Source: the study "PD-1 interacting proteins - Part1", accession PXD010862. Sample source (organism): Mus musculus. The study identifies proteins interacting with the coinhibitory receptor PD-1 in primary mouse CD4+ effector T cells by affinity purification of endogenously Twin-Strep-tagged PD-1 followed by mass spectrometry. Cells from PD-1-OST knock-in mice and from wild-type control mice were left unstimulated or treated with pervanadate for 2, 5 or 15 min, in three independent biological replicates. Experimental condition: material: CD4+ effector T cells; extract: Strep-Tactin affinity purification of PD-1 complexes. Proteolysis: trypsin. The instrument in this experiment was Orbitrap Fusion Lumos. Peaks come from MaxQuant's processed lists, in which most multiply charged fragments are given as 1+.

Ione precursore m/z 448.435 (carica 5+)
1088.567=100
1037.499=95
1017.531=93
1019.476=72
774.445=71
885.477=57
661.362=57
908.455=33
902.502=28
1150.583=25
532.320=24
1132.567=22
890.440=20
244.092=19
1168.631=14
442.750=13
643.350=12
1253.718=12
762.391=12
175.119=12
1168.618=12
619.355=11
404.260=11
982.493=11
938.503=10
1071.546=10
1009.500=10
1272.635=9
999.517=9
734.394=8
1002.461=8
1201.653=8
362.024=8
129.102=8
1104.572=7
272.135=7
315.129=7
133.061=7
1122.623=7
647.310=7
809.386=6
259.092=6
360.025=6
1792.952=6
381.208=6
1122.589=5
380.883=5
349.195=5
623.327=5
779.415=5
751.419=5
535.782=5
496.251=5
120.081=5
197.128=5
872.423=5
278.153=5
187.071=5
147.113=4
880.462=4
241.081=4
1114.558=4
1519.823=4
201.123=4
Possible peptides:
1. QKHSQAVEELADQLEQTKR (prob. 0.99)
Formula: C93H156N30O34
Share of listed intensity explained: 75%
Bond coverage: 11 of 18
Source protein: Myosin-9 (Myh9, Q8VDD5)
Protein positions: 1192-1210
Residues whose order the peaks leave open: Q1-V7, T17-K18
Fragment matches: 120.081: b2-H2O++; 175.119: y1+; 187.071: internal-AD; 241.081: internal-EE-H2O; 244.092: internal-DQ; 259.092: internal-EE; 315.129: internal-ADQ; 381.208: b7-H2O++; 404.260: y3+; 442.750: y7-H2O++; 532.320: y4+; 535.782: y9-H2O++; 643.350: y5-H2O+; 661.362: y5+; 751.419: a7+; 762.391: b7-NH3+; 774.445: y6+; 779.415: b7+; 880.462: a8+; 885.477: y7-NH3+; 890.440: b8-H2O+; 902.502: y7+; 908.455: b8+; 982.493: y17-H2O++; 999.517: y8-H2O+; 1009.500: a9+; 1017.531: y8+; 1037.499: b9+; 1071.546: y9-NH3+; 1088.567: y9+; 1122.589: a10+; 1132.567: b10-H2O+; 1150.583: b10+; 1201.653: y10+